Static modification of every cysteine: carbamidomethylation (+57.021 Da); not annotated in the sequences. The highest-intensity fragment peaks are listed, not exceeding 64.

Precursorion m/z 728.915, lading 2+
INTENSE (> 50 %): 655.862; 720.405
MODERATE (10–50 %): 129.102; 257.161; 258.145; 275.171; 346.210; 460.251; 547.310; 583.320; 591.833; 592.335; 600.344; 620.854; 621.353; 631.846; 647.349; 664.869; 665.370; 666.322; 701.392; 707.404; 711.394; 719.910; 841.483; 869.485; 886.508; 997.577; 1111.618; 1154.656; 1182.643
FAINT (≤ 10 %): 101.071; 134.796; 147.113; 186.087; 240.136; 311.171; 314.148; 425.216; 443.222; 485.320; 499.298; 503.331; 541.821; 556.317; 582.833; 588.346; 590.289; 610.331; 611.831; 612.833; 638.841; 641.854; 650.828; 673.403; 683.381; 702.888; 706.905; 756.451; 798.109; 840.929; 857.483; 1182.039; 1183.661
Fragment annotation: 147.11 (y1 +K), 275.17 (y2 +Q), 346.21 (y3 +A), 460.25 (y4 +N), 588.35 (y5 +K), 857.48 (y8 +TPA), 621.35 (y11^2 +IRD), 664.87 (y12^2 +S), 485.32 (b4), 600.34 (b5 +D), 701.39 (b6 +T), 869.49 (b8 +PA), 997.58 (b9 +K), 499.30 (b9^2), 1111.62 (b10 +N), 556.32 (b10^2), 591.83 (b11^2 +A), 655.86 (b12^2 +Q), 129.10 (y1-H2O), 257.16 (y2-H2O), 258.15 (y2-NH3), 443.22 (y4-NH3), 612.83 (y11-NH3^2), 583.32 (b5-NH3), 683.38 (b6-H2O), 547.31 (b10-H2O^2), 582.83 (b11-H2O^2), 647.35 (b12-NH3^2), 673.40 (a6), 841.48 (a8), 719.91 (prec-H2O^2), 720.41 (prec-NH3^2), 186.09 (int NA), 314.15 (int NAQ), 610.33 (int PAKNAQ), 101.07 (Imm-Q), 592.34 (b11^2 M+1), 665.37 (y12^2 M+1)
Best candidate: KSIRDTPAKNAQK
Confidence: firm
Mods: none | Calculated mass: 1455.8158 Da | Matched intensity: 78% | Bond coverage: 10 of 12 | Protein: Nucleophosmin (NPM1, P06748) | Residues the ladder does not order: I3-R4, P7-A8

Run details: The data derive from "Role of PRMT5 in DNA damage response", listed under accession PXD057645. The specimen is from Homo sapiens. Protease: trypsin. The instrument was Orbitrap Exploris 240, and the fragmentation method was HCD.